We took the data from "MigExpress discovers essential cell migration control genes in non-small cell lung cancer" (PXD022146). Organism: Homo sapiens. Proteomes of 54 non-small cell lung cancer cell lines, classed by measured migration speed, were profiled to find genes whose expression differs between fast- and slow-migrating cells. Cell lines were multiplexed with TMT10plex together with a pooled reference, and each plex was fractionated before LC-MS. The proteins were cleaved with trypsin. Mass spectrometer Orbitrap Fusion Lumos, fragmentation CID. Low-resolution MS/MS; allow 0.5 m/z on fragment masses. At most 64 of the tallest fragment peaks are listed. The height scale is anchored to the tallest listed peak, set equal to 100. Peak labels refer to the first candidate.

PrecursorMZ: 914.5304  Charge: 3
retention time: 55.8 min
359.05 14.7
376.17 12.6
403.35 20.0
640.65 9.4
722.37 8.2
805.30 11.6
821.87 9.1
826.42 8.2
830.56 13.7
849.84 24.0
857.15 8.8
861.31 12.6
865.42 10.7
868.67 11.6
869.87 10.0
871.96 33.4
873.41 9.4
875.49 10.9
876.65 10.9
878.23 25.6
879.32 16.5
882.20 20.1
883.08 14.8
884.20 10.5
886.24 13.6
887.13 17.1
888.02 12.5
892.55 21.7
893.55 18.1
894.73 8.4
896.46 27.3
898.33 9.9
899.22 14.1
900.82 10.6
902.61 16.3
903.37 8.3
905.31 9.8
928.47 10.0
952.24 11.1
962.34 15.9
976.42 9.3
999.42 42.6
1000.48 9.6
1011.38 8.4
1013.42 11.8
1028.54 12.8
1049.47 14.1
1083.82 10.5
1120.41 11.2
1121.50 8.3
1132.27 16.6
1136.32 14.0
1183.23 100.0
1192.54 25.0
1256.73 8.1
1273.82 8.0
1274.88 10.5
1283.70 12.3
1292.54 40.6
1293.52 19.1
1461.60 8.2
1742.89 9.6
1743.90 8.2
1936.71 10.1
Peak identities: y4 (805.30), y4++ (403.35), y6 +ED (1049.47), y7 +A (1120.41), y10 +VEL (1461.60), y13 +PAI (1742.89), y13++ (871.96), y14++ +L (928.47), y16++ +SL (1028.54), y18++ +SQ (1136.32), y19++ +L (1192.54), b6 (886.24), b7 +L (999.42), b10++ +PAI (640.65), b18++ (1183.23), y2-H2O (359.05), y10-H2O++ (722.37), b7 13C (1000.48), y7 13C (1121.50), y13 13C (1743.90)
Interpretation: (tmt)-QLSQSLLPAIVELAEDAK(tmt)W(ox)R (70%); else none of these (30%)